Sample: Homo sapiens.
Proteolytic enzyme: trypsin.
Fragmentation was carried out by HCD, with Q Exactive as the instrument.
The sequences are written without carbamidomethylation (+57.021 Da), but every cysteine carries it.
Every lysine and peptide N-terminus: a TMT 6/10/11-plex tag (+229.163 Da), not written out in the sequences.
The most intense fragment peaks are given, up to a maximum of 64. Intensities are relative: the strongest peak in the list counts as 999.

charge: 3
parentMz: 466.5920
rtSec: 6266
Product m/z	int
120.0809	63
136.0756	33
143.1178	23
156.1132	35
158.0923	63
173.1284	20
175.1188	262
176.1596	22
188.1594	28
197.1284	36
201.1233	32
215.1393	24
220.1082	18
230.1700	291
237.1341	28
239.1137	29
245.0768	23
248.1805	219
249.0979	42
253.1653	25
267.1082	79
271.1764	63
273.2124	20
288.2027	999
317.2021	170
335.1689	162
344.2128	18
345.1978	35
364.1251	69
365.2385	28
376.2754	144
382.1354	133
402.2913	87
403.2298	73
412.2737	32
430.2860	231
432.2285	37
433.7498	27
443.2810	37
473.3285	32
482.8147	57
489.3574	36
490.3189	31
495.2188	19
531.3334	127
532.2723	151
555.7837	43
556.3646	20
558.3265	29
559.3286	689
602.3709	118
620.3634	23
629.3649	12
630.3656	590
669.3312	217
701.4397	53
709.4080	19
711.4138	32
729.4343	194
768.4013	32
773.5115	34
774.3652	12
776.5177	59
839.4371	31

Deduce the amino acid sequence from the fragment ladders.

Precursor (3+) at m/z 466.5920: neutral mass 1396.754 Da.

The y ions, taken from the C-terminus, build up from water plus a proton (19.018):
y1 175.1188: +156.1010 = R
y2 288.2027: +113.0839 = L/I
y3 403.2298: +115.0271 = D
y4 532.2723: +129.0425 = E
y5 669.3312: +137.0589 = H
y6 768.4013: +99.0701 = V
y7 839.4371: +71.0358 = A
From: last y ion; to: whole peptide (MH+); difference: 558.32 = a gap (residues unknown)

b ions in order from the N-terminus, measured from a proton (1.007):
b1 317.2021: +316.1948 = S with the terminal +229.16
b2 430.2860: +113.0839 = L/I
b3 559.3286: +129.0426 = E
b4 630.3656: +71.0370 = A
b5 729.4343: +99.0687 = V

matched_peptide = SIEAVHEDIR; calculated_mass = 1396.751 Da. The steps do not tell L from I, so the letters chosen there are not shown by the ladders.

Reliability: 99%
What each peak is:
175.1188 → y1
288.2027 → y2
403.2298 → y3
532.2723 → y4
669.3312 → y5
335.1689 → y5²⁺
768.4013 → y6
839.4371 → y7
317.2021 → b1
430.2860 → b2
559.3286 → b3
630.3656 → b4
729.4343 → b5
433.7498 → b6²⁺
555.7837 → b8²⁺
158.0923 → y1-NH3
271.1764 → y2-NH3
412.2737 → b2-H2O
402.2913 → a2
531.3334 → a3
602.3709 → a4
701.4397 → a5
237.1341 → int VH
239.1137 → int HE-CO
245.0768 → int ED
249.0979 → int HE-H2O
267.1082 → int HE
364.1251 → int HED-H2O
382.1354 → int HED
495.2188 → int HEDI
230.1700 → cleaved tag